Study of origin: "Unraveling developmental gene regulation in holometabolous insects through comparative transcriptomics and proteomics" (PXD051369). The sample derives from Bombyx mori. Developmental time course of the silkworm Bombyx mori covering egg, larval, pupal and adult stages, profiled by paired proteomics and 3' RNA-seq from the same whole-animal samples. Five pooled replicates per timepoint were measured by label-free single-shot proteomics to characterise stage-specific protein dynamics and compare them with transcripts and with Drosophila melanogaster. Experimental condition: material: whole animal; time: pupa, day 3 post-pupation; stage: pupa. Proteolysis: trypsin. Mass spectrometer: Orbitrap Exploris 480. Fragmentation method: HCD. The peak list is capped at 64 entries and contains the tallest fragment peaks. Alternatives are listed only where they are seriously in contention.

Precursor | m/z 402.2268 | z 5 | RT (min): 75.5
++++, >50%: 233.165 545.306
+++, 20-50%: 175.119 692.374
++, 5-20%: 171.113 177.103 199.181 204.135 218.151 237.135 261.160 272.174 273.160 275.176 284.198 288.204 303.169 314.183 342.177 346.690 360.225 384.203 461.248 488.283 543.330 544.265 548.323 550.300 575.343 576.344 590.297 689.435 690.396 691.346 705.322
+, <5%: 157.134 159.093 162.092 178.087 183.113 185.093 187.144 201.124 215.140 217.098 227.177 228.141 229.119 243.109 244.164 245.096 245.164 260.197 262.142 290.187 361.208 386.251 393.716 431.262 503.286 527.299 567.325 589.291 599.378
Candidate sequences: {"VHFVSNIDGTHLAEVLKK": 0.60}
Precursor neutral mass: 2006.098 Da
Fragment ions: y10++ 548.323, b2+ 237.135, b3+ 384.203, y5-NH3+ 599.378